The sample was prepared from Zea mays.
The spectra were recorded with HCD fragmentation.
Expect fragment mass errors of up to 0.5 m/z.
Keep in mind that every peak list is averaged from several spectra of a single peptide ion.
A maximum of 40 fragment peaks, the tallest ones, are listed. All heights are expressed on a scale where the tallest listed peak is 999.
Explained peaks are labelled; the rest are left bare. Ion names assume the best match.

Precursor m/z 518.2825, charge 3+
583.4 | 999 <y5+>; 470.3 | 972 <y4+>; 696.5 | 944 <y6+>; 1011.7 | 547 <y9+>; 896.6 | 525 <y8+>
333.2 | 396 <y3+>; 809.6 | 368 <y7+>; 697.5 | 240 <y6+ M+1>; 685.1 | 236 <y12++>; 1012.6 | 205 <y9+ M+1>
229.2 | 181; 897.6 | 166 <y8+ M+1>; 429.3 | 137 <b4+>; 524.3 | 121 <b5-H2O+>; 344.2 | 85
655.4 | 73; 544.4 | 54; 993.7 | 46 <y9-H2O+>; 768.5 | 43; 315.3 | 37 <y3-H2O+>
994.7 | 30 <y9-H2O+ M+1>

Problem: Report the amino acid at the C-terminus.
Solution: Arginine (R).

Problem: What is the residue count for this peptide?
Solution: 14 amino acid residues.

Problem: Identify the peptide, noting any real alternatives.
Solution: ALEDLDSLLLHASR 0.99

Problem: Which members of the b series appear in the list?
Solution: b4.

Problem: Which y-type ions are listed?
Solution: y3, y4, y5, y6, y7, y8, y9 and y12.

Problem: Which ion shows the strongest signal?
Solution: Peak m/z 583.4 -> y5+: the last 5 residues (LHASR), charge 1+.

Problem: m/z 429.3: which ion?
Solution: Identity of m/z 429.3: b4+ - the first 4 residues (ALED), charge 1+.